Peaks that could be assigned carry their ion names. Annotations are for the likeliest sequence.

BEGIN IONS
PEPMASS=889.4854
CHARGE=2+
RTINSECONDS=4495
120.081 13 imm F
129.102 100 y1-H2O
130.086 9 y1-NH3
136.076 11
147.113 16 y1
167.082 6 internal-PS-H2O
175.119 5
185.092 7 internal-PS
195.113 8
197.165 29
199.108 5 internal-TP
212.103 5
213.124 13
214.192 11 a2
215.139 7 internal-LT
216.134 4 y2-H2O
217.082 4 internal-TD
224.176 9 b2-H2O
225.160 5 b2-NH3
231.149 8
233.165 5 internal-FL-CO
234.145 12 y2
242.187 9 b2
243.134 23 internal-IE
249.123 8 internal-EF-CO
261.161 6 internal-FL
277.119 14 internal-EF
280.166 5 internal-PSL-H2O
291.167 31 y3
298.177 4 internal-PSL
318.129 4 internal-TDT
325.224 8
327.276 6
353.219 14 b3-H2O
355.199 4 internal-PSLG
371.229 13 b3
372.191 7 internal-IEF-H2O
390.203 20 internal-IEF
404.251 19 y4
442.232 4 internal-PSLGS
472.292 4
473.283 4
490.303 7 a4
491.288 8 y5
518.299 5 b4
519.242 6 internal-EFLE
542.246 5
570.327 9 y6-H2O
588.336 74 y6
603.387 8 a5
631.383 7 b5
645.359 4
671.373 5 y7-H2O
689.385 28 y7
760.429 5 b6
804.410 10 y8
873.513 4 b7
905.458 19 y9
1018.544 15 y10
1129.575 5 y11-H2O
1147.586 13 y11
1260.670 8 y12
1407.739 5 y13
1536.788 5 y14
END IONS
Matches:
#1 KIEFLELTDTPSLGSK	firm, 99%
Modified residues: none | Molecular formula: C80H132N18O27 | Precursor error: +3.0 ppm | Explained intensity: 86% | Cleavages seen: 14 of 15 | Stretches of unproven order: K1-I2

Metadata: The sample comes from Treponema denticola ATCC 35405. Proteins were digested with trypsin. Precursors were fragmented using HCD; instrument: Q Exactive.